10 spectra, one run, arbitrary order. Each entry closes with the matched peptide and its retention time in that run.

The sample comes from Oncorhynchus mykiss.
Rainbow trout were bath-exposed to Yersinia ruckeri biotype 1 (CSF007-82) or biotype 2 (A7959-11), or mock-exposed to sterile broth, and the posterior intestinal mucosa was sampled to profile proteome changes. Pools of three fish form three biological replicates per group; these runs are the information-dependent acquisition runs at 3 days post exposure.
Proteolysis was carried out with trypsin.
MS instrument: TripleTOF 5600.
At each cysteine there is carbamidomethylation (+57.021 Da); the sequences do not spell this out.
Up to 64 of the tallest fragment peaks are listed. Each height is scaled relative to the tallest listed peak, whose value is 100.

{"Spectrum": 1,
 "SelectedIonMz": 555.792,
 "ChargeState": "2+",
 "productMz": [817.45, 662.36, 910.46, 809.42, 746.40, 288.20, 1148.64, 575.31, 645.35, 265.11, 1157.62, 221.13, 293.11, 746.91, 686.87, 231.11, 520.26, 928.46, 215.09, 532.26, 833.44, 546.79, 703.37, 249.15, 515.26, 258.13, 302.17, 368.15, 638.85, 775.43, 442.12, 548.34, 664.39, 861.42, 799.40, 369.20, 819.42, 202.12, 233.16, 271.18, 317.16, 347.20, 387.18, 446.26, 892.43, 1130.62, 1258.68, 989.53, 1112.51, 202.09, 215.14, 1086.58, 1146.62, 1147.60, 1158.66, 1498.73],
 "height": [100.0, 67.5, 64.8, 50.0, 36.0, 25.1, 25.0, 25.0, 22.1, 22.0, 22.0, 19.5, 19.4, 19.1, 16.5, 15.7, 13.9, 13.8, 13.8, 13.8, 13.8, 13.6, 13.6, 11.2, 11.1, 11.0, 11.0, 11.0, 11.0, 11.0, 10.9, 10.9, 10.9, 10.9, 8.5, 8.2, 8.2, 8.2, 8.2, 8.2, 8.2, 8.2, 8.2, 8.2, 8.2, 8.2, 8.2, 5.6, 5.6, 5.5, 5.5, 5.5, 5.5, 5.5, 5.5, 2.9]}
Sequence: SLTFSEVATR
Chance of being right: 99%
Other candidates: n/a
Assignments:
302.17 b3
347.20 y3
546.79 p-H2O++
575.31 y5
662.36 y6
809.42 y7
910.46 y8
Retention time: 46.6 min

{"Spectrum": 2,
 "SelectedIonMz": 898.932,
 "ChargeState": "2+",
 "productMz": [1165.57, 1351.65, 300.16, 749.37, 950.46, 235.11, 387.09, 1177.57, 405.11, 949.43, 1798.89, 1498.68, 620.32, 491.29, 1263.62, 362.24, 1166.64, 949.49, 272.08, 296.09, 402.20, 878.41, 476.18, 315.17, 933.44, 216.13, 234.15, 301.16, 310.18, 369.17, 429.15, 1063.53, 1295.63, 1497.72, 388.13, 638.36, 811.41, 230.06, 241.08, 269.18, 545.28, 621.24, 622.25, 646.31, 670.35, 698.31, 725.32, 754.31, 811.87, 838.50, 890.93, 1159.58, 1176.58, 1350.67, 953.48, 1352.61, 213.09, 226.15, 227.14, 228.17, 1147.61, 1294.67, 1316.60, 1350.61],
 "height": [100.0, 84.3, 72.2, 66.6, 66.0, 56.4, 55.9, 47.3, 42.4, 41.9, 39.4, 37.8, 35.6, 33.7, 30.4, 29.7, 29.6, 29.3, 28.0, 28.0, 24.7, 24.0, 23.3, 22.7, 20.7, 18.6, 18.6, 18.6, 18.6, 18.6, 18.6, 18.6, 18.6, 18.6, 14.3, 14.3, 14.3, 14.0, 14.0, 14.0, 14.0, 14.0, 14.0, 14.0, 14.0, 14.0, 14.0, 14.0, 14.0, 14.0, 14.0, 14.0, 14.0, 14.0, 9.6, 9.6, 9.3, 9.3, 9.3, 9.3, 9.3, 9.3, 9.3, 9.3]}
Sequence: LADFSSNLAEEEEKSK
Chance of being right: 99%
Other candidates: n/a
Assignments:
216.13 y2-H2O
234.15 y2
362.24 y3
491.29 y4
749.37 y6
878.41 y7
1176.58 y10
1263.62 y11
1497.72 y13
Retention time: 45.3 min

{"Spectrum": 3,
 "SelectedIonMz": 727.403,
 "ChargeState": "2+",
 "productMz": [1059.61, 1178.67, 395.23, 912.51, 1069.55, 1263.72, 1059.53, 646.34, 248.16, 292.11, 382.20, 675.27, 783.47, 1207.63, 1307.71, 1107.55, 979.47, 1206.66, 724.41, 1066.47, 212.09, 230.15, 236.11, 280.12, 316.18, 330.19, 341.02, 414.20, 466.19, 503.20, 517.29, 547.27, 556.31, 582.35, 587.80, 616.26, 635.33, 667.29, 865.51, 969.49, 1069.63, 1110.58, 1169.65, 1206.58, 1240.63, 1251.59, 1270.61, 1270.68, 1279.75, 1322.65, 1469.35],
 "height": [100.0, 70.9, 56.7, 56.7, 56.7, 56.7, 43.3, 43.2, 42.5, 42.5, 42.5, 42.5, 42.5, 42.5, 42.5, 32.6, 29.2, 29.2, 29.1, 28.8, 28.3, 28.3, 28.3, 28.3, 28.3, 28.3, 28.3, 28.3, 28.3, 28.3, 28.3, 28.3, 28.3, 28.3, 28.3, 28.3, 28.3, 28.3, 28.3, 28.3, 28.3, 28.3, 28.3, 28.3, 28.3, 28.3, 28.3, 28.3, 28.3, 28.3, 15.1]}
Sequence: AITVLREEFFTK
Chance of being right: 95%
Other candidates: n/a
Assignments:
230.15 y2-H2O
248.16 y2
395.23 y3
783.47 b7
912.51 b8
1069.55 y8
1206.66 b10
1307.71 b11
Retention time: 59.2 min

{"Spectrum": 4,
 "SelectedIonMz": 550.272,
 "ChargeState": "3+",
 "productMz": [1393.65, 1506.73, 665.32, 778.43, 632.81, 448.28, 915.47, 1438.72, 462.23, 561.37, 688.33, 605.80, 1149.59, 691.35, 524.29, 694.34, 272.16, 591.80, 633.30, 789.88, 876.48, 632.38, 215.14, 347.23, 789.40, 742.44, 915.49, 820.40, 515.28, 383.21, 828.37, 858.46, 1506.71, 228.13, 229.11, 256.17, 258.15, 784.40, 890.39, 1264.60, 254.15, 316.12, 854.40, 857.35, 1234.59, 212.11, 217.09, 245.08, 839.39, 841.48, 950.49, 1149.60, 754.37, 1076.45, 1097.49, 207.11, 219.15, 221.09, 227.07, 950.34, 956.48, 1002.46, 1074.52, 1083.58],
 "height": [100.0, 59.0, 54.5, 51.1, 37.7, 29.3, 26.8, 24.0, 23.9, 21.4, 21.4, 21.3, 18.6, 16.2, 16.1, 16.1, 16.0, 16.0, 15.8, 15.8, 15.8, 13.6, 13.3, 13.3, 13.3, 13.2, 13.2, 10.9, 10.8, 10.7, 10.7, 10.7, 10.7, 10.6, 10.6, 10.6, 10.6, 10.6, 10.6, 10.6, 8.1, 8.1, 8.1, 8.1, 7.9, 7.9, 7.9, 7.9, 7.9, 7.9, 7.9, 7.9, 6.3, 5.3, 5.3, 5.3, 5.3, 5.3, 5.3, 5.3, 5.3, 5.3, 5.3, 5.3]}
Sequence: AALEDSFHLQQFSR
Chance of being right: 99%
Other candidates: n/a
Assignments:
256.17 b3
632.81 y10++
688.33 y11-H2O++
694.34 b12++
778.43 y6
789.40 y13++
915.47 y7
1149.59 y9
1264.60 y10
1393.65 y11
1506.73 y12
Retention time: 57.3 min

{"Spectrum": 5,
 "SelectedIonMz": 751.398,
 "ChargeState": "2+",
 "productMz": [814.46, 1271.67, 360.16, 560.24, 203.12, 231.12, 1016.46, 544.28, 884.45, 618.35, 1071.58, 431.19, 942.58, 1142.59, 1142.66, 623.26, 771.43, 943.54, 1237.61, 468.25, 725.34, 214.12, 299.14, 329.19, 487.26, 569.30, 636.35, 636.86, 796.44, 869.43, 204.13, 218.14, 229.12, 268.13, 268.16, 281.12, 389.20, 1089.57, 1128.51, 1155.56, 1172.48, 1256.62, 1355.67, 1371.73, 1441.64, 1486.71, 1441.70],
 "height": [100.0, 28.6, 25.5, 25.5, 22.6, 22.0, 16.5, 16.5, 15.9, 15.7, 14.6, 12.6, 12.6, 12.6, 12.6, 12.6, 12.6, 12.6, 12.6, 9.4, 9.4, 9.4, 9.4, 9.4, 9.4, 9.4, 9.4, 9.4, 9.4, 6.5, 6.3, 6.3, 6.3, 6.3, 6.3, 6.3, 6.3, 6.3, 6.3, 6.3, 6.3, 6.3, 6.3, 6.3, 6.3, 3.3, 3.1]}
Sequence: MVEAEKPVAAETVK
Chance of being right: 99%
Other candidates: n/a
Assignments:
203.12 a2
229.12 internal VE
231.12 b2
360.16 b3
431.19 b4
560.24 b5
618.35 y6
636.35 y12++
814.46 y8
884.45 b8
1142.66 y11
1155.56 b11
1256.62 b12
1271.67 y12
1355.67 b13
Retention time: 29.8 min

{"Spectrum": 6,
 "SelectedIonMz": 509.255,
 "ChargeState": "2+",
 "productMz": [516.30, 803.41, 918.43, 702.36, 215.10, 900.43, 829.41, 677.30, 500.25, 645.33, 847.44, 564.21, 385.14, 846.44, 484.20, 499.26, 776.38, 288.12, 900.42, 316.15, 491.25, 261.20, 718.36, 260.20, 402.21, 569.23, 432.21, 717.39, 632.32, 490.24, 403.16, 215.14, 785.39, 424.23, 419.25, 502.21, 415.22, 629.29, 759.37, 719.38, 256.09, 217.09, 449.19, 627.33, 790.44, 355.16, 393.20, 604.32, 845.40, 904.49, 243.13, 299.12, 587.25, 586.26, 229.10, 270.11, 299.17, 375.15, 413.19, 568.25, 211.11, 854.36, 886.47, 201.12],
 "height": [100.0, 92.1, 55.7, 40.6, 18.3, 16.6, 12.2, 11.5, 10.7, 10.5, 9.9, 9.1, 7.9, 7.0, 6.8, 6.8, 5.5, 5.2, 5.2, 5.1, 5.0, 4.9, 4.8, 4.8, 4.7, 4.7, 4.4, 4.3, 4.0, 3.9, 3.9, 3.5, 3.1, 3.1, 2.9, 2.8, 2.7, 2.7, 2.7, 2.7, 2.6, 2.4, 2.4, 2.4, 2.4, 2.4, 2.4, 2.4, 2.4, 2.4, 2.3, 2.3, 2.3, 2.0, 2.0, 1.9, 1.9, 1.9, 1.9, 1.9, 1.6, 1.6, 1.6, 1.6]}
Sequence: VDTGEPMLR
Chance of being right: 99%
Other candidates: n/a
Assignments:
215.10 b2
229.10 internal PM
288.12 internal TGE
316.15 b3
355.16 b4-H2O
393.20 y7-H2O++
402.21 y7++
419.25 y3
484.20 b5-H2O
499.26 y4-NH3
500.25 p-H2O++
502.21 b5
516.30 y4
627.33 y5-H2O
645.33 y5
702.36 y6
785.39 y7-H2O
803.41 y7
900.43 y8-H2O
918.43 y8
Retention time: 34.7 min

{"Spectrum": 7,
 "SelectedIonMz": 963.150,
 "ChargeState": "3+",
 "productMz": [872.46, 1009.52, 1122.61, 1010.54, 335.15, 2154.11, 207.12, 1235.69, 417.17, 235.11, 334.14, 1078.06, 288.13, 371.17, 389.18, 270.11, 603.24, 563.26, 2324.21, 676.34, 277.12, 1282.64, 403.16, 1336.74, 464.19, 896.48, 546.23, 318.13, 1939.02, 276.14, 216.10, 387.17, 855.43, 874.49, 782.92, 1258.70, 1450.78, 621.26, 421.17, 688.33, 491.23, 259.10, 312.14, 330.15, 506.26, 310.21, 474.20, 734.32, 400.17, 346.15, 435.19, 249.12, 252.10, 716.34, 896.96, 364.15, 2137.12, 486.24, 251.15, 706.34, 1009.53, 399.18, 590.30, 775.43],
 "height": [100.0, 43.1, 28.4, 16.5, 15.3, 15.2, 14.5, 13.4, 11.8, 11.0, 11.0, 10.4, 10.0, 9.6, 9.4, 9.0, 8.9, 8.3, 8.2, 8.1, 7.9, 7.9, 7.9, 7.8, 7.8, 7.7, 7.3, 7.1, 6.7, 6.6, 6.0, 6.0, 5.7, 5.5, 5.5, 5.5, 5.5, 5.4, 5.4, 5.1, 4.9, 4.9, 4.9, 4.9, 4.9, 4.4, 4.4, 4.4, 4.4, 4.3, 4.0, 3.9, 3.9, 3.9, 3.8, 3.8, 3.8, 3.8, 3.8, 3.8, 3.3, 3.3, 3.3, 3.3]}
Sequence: EASFEGISQFQVNNTLLHPVIVECR
Chance of being right: 99%
Other candidates: n/a
Assignments:
249.12 internal FE-CO
251.15 internal LH
270.11 b3-H2O
277.12 internal FE
310.21 internal PVI
318.13 y2-NH3
334.14 internal FEG
335.15 y2
364.15 internal SFE
417.17 b4-H2O
435.19 b4
464.19 y3
491.23 internal SQFQ
546.23 b5-H2O
563.26 y4
603.24 b6-H2O
621.26 b6
676.34 y5
706.34 a7
734.32 b7
782.92 y13++
855.43 y7-NH3
872.46 y7
896.48 y15++
1009.52 y8
1122.61 y9
1235.69 y10
1336.74 y11
1450.78 y12
1939.02 y16
2154.11 y18
2324.21 y20
Retention time: 72.7 min

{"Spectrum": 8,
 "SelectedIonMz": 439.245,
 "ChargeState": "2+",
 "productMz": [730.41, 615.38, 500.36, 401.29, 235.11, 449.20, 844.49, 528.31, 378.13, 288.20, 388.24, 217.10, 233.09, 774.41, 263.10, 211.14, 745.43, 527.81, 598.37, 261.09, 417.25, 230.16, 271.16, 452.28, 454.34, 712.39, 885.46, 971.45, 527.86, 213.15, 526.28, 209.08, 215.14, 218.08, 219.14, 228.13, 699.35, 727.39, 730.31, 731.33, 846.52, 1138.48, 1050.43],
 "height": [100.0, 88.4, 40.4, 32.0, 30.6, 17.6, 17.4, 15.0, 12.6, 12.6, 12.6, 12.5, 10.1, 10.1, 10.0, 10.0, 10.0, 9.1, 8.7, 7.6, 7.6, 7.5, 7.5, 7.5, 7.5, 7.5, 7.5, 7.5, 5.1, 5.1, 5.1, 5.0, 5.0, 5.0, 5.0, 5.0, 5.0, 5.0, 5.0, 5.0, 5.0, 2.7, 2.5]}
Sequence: FDDVLIR
Chance of being right: 95%
Other candidates: n/a
Assignments:
235.11 a2
263.10 b2
378.13 b3
401.29 y3
500.36 y4
615.38 y5
712.39 y6-H2O
730.41 y6
Retention time: 50.0 min

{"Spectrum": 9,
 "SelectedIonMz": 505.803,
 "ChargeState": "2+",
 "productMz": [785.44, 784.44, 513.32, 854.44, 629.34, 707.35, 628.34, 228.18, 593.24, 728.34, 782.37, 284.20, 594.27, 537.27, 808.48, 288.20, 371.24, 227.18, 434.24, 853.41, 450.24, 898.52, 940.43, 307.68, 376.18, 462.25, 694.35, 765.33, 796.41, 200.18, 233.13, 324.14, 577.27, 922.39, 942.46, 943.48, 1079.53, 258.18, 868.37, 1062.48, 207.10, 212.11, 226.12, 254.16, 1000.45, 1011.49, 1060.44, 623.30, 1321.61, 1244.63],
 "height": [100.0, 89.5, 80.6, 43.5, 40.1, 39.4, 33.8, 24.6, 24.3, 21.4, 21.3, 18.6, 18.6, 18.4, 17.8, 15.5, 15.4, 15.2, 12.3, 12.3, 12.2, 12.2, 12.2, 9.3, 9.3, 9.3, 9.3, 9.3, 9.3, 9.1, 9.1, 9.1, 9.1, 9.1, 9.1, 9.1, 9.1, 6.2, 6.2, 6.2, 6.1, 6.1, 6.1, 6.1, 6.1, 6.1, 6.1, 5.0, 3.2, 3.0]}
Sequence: LLGVDGPALR
Chance of being right: 99%
Other candidates: n/a
Assignments:
227.18 b2
284.20 b3
288.20 y2
513.32 y5
628.34 y6
784.44 y8
Retention time: 52.5 min

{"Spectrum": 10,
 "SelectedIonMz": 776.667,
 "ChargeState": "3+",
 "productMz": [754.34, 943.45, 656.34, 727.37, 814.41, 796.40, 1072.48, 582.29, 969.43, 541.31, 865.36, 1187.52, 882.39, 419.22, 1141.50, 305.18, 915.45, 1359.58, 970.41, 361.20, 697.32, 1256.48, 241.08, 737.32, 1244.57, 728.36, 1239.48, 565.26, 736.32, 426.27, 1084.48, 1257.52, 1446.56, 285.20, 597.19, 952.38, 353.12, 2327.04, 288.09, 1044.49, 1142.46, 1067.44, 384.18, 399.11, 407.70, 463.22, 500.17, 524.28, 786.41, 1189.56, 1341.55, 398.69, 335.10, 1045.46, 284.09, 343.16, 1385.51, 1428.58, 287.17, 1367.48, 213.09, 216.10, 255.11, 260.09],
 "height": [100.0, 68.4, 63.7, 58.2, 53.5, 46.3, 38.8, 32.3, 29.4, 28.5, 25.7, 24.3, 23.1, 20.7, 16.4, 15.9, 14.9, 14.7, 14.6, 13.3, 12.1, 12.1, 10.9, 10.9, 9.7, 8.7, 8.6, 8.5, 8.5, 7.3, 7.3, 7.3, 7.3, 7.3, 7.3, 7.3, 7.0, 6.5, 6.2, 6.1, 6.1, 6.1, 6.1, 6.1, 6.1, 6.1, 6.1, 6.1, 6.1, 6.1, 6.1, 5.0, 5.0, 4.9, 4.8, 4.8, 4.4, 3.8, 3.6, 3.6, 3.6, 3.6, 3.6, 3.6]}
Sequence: RGVIDDASEEDGDSQGDYNGTK
Chance of being right: 99%
Other candidates: n/a
Assignments:
285.20 a3
287.17 y3-H2O
305.18 y3
407.70 b8++
419.22 y4
426.27 b4
463.22 b9-H2O++
524.28 b5-NH3
541.31 b5
565.26 y5-NH3
582.29 y5
656.34 b6
697.32 y6
727.37 b7
736.32 y7-H2O
737.32 y7-NH3
754.34 y7
786.41 a8
796.40 b8-H2O
814.41 b8
865.36 y8-NH3
882.39 y8
915.45 a9
943.45 b9
969.43 y9
1044.49 a10
1067.44 y10-NH3
1072.48 b10
1187.52 b11
1239.48 y12-NH3
1256.48 y12
1341.55 b13-H2O
1359.58 b13
1428.58 b14-H2O
Retention time: 31.4 min